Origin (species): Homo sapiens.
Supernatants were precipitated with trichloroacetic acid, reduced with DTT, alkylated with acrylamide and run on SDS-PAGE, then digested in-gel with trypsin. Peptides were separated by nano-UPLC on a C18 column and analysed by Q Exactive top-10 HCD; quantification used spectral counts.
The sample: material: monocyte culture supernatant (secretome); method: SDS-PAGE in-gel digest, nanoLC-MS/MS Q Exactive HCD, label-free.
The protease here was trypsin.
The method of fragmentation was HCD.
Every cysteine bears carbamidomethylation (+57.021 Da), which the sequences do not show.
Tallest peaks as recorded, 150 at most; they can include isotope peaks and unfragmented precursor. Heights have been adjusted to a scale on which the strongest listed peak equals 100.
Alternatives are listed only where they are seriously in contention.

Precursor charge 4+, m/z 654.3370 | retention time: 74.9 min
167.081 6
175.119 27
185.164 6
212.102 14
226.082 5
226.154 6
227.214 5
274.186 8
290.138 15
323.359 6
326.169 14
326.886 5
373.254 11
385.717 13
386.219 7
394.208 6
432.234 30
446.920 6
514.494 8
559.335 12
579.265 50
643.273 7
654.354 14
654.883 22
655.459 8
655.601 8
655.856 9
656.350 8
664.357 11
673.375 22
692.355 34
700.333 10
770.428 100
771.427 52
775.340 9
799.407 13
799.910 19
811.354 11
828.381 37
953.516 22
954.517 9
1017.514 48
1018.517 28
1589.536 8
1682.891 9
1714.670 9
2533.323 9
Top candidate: RFQM[+15.9949]IPLDPKGTSQNDPNWVVR 0.90
Molecular formula: C115H180N34O34S
Monoisotopic mass: 2613.3122 Da
Matched intensity: 71%
Bonds covered: 10 of 21
Protein: Thrombospondin-1 (THBS1, P07996)
Residues: 959-980
Measured neutral mass: 2613.319 Da
Stretches of unproven order: R1-Q3, P6-D8, P9-D16
Peak identities:
175.119	y1
212.102	PN internal
226.154	PK internal
274.186	y2
290.138	b4^2+
326.169	PLD internal
373.254	y3
385.717	y6^2+
386.219	y6^2+ iso1
432.234	b3
559.335	y4
579.265	b4
664.357	a5
673.375	y5
692.355	b5
770.428	y6
771.427	y6 iso1
799.407	y14^2+
799.910	y14^2+ iso1
953.516	b8-CH4SO
954.517	b8-CH4SO iso1
1017.514	b8
1018.517	b8 iso1